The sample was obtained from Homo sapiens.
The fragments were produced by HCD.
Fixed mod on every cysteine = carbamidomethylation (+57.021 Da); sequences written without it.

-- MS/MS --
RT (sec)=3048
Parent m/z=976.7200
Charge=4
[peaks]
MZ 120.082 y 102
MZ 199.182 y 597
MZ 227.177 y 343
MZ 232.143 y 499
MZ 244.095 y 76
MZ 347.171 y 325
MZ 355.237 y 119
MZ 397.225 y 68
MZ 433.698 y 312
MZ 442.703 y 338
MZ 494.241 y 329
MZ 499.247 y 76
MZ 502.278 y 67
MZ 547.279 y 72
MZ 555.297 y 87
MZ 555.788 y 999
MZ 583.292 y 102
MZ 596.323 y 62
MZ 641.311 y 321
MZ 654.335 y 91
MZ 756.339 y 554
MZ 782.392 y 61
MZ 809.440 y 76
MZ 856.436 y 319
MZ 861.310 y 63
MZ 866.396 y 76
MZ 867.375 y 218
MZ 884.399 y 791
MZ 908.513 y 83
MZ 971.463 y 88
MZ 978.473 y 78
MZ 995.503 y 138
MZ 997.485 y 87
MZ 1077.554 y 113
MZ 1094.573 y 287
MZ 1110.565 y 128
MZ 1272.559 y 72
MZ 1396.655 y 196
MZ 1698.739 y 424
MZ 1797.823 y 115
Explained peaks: y2 +GR at 232.143 | y5 +AQA at 502.278 | y9 at 856.436 | y10 +D at 971.463 | y13 +GED at 1272.559 | y17 at 1698.739 | y27(2+) at 1396.655 | b18-H2O(2+) at 995.503 | int. PLW at 397.225 | int. PLWAQ at 596.323
ID: QVWAAESALRGEPLWAQNVVPEAEGEDDPAGEAQAGR
Estimated probability: 60%
Alternatives: none